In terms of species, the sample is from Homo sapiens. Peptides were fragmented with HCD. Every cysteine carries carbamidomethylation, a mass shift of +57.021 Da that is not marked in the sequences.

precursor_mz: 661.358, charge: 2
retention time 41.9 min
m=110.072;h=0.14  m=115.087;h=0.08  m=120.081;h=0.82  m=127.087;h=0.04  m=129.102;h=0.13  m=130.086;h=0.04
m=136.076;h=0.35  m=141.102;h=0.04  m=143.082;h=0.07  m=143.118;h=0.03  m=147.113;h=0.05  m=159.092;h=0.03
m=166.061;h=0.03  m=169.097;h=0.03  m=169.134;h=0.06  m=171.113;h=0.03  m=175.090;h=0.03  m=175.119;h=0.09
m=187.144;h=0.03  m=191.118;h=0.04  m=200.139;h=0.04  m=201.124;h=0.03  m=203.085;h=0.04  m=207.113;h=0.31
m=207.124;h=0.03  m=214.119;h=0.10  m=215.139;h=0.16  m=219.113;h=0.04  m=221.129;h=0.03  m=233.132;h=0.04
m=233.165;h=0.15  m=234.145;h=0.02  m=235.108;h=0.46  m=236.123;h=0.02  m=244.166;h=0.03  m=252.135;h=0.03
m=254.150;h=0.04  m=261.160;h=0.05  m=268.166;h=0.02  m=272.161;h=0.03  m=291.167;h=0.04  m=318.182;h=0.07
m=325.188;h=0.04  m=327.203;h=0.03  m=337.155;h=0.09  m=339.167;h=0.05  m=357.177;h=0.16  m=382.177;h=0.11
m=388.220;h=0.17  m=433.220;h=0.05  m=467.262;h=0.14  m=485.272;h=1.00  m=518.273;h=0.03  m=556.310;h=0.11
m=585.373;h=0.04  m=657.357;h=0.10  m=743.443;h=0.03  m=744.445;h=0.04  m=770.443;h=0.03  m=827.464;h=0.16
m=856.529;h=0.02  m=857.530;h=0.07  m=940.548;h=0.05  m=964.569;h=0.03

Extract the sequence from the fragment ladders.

The precursor, m/z 661.358 with charge state 2+, has neutral mass 1320.701 Da.

y ions read from the C-terminal end; the starting point is water plus a proton (19.018):
y1 147.113: +128.095 = K
y2 234.145: +87.032 = S
y3 291.167: +57.022 = G
y4 388.220: +97.053 = P
y5 485.272: +97.052 = P
y6 556.310: +71.038 = A
y7 657.357: +101.047 = T
y8 770.443: +113.086 = L/I
y9 827.464: +57.021 = G
y10 940.548: +113.084 = L/I
From the final y ion to the full peptide (MH+): 381.16 = residues left unassigned

b series (read from the N-terminus; start 1.007, a proton):
b2 235.108: +234.101 = possibly A + Y, or F + S, or H + P (order not shown)
b3 382.177: +147.069 = F

What the steps support is <234.101>FLGLTAPPGSK; they leave the rest open. I and L are not distinguished.

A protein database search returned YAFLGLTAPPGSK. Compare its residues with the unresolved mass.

234.101 Da is YA, whose residues add up to 234.100.
Peptide mass: 1320.708 Da (calculated).

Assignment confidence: 0.99
Peak identities: 120.081 (Imm-F); 129.102 (y1-H2O+); 130.086 (y1-NH3+); 136.076 (Imm-Y); 141.102 (internal AP-CO); 143.118 (internal LG-CO); 147.113 (y1+); 169.097 (internal AP); 171.113 (internal LG); 187.144 (internal LT-CO); 191.118 (internal AF-CO); 207.113 (a2+); 215.139 (internal LT); 219.113 (internal AF); 233.165 (internal FL-CO); 234.145 (y2+); 235.108 (b2+); 252.135 (internal PPG); 254.150 (internal GLT-H2O); 261.160 (internal FL); 272.161 (internal GLT); 291.167 (y3+); 318.182 (internal FLG); 339.167 (internal PPGS); 382.177 (b3+); 388.220 (y4+); 467.262 (y5-H2O+); 485.272 (y5+); 556.310 (y6+); 657.357 (y7+); 770.443 (y8+); 827.464 (y9+); 940.548 (y10+)